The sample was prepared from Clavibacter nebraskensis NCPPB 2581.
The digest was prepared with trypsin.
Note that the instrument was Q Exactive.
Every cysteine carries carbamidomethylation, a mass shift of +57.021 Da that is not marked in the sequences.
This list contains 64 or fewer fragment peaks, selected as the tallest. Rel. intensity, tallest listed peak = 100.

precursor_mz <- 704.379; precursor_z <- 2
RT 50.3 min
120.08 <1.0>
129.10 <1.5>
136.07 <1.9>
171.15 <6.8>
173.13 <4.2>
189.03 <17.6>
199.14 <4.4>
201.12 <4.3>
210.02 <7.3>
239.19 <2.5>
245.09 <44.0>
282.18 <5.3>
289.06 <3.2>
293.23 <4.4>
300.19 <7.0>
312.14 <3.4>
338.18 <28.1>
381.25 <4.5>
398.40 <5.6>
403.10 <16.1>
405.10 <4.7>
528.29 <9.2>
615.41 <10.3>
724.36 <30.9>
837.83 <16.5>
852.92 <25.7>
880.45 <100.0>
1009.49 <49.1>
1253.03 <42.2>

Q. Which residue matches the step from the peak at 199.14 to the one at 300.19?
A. It works out to 101.05, which fits threonine (T) (residue mass 101.05).

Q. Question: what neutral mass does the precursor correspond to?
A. From (m/z − 1.00728) × 2 we get 1406.743 Da.

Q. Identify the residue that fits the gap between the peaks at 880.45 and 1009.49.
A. The match is glutamate (E): gap 129.04, residue mass 129.04.

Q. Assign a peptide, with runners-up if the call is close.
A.
  VVTVEGVVTADYR - 99%

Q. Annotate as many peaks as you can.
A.
| m/z | ion |
|---|---|
| 880.45 | y8 |
| 1009.49 | y9 |
| 724.36 | y6 |
| 338.18 | y2 |
| 528.29 | b5 |
| 300.19 | b3 |
| 171.15 | a2 |
| 282.18 | b3-18 |
| 381.25 | b4-18 |
| 199.14 | b2 |
| 201.12 | int(VT) |
| 173.13 | int(VT-28) |
| 136.07 | immonium Y |